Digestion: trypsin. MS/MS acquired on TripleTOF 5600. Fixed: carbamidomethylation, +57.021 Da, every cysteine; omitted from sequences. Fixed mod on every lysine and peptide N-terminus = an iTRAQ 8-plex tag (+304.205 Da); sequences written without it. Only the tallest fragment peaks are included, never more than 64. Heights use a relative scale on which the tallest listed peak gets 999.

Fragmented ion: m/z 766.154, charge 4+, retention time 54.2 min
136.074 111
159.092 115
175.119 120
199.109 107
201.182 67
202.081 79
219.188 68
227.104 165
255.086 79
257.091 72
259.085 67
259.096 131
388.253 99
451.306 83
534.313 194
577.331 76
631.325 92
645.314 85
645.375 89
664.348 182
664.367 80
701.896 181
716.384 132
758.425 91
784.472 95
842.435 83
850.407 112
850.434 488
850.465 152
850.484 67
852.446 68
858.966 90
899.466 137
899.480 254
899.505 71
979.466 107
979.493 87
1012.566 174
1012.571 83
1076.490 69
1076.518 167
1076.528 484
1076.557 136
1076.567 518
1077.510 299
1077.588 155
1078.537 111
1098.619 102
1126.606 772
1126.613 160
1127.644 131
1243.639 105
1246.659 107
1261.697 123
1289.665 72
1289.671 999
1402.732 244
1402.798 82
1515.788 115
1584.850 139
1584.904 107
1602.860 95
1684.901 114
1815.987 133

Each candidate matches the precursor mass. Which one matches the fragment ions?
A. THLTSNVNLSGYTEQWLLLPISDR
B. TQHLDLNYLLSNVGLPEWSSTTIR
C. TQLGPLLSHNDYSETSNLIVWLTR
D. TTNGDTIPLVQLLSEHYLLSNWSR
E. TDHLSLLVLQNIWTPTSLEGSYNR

It's B: TQHLDLNYLLSNVGLPEWSSTTIR.

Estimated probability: 0.99
Peaks accounted for:
ion	m/z
Y immonium	136.074
W immonium	159.092
y1	175.119
internal PE-CO	199.109
internal SN	202.081
internal PE	227.104
b2	534.313
y5	577.331
y12-H2O²⁺	664.348
y6	664.367
b9²⁺	701.896
b10²⁺	758.425
b4	784.472
y7	850.434
b12-NH3²⁺	850.465
b12²⁺	858.966
b5	899.480
b13-H2O²⁺	899.505
y8	979.493
b6	1012.571
y9	1076.528
a7	1098.619
b7	1126.613
y11	1246.659
b8	1289.671
b11-H2O	1584.850
b11	1602.860
b13	1815.987